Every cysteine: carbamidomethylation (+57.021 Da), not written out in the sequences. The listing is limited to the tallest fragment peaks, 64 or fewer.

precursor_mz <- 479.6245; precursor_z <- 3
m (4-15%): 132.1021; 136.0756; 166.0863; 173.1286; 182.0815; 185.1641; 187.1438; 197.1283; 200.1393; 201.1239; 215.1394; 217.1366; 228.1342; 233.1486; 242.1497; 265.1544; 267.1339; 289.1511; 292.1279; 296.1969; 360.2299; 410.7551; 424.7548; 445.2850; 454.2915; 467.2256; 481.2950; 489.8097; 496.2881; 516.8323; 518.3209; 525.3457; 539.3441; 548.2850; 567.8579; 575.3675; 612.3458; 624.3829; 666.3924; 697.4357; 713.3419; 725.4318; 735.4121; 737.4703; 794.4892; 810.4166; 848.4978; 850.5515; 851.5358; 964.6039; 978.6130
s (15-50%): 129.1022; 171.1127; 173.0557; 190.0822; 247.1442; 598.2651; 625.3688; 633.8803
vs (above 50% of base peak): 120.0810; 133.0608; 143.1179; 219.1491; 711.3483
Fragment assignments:
133.0608 → y1 +N
190.0822 → y2 +G
289.1511 → y3 +V
633.8803 → y11(2+)
171.1127 → b2 +GI
666.3924 → b6
794.4892 → b7 +K
454.2915 → b8(2+) +I
173.0557 → y2-NH3
625.3688 → y11-NH3(2+)
445.2850 → b8-H2O(2+)
143.1179 → a2
496.2881 → int(PRLE)
624.3829 → int(PRLEK)
737.4703 → int(PRLEKI)
Best candidate: GIPRLEKIIQVGN
Assignment confidence: high
Mods: none
Molecular formula: C64H113N19O18
Intensity explained: 35%
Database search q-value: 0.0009
From protein: General transcription factor II-I (GTF2I, P78347)
Position in protein: 520-532
Protein's organism: Homo sapiens
Observed mass: 1435.852 Da
Termini: one end was not made by the enzyme

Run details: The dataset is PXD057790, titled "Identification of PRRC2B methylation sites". organism=Homo sapiens. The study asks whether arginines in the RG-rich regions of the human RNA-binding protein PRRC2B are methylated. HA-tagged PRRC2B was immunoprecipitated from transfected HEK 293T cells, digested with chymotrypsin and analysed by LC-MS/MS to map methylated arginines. Sample conditions: strain: HEK 293T; extract: chymotrypsin digest. For digestion, chymotrypsin was used. Acquired on Q Exactive with HCD.